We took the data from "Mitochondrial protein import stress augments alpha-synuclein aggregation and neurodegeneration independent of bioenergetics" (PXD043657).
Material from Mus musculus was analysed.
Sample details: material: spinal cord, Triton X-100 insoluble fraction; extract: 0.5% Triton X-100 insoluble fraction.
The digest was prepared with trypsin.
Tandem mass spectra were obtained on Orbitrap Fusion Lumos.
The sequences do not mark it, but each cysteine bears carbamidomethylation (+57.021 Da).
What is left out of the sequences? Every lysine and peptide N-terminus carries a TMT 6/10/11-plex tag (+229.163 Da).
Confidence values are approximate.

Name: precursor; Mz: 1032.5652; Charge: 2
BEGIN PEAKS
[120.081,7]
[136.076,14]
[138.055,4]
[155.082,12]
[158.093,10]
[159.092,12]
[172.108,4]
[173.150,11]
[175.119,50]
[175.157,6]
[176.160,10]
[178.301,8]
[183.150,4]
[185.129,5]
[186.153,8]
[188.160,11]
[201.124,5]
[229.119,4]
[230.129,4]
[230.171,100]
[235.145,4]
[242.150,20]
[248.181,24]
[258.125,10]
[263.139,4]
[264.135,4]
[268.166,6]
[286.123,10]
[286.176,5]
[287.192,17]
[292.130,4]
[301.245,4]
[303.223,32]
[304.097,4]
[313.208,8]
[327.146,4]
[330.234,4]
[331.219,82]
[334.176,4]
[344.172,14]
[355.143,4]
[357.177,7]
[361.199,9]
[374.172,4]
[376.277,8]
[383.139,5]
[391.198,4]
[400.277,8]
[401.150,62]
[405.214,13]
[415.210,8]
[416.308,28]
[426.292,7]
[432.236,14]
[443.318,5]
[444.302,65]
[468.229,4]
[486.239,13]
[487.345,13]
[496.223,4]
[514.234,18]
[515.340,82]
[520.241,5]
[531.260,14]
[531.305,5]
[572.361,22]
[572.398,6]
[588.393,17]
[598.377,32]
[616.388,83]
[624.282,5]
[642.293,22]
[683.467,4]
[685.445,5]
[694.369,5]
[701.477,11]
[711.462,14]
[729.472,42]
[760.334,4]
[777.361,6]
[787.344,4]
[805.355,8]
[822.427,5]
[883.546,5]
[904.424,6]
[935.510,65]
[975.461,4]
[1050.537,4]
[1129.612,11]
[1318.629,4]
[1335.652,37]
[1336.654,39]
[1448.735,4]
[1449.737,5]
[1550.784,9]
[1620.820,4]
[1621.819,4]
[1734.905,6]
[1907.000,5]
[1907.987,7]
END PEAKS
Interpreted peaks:
m/z 136.076: imm. Y
m/z 155.082: int PG
m/z 158.093: y1-NH3+
m/z 159.092: imm. W
m/z 175.119: y1+
m/z 185.129: int LA
m/z 201.124: int DL-CO
m/z 229.119: int DL
m/z 230.129: int AW-CO
m/z 230.171: cleaved tag
m/z 235.145: int YV-CO
m/z 242.150: int LQ
m/z 258.125: int AW
m/z 263.139: int YV
m/z 264.135: int QY-CO
m/z 268.166: int LPG
m/z 286.123: int PGM
m/z 286.176: int LAT
m/z 292.130: int QY
m/z 303.223: a1+
m/z 304.097: int GMD
m/z 331.219: b1+
m/z 334.176: int YVA
m/z 344.172: y2-NH3+
m/z 357.177: int DLQ
m/z 361.199: y2+
m/z 391.198: int QYV
m/z 401.150: int PGMD
m/z 405.214: int LQY
m/z 415.210: y3-NH3+
m/z 416.308: a2+
m/z 426.292: b2-H2O+
m/z 432.236: y3+
m/z 444.302: b2+
m/z 487.345: a3+
m/z 514.234: int PGMDL
m/z 515.340: b3+
m/z 520.241: int DLQY
m/z 531.305: y4+
m/z 588.393: a4+
m/z 598.377: b4-H2O+
m/z 616.388: b4+
m/z 642.293: int PGMDLQ
m/z 694.369: y5+
m/z 701.477: a5+
m/z 711.462: b5-H2O+
m/z 729.472: b5+
m/z 822.427: y6+
m/z 883.546: b7+
m/z 935.510: y7+
m/z 1050.537: y8+
m/z 1129.612: b9+
m/z 1318.629: y11-NH3+
m/z 1335.652: y11+
m/z 1336.654: y11+ iso1
m/z 1448.735: y12+
m/z 1449.737: y12+ iso1
m/z 1620.820: y14+
m/z 1621.819: y14+ iso1
Suggested sequence: TLATLPGMDLQYVAWR
Probability correct: 0.99
Close rivals: none close
Mods: only the fixed ones | Molecular formula: C92[13C]4H151N22[15N]O25S | Theoretical neutral mass: 2063.1077 Da | Precursor error: +4.0 ppm | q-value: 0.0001 | Measured neutral mass: 2063.116 Da | Residues whose order the peaks leave open: P6-G7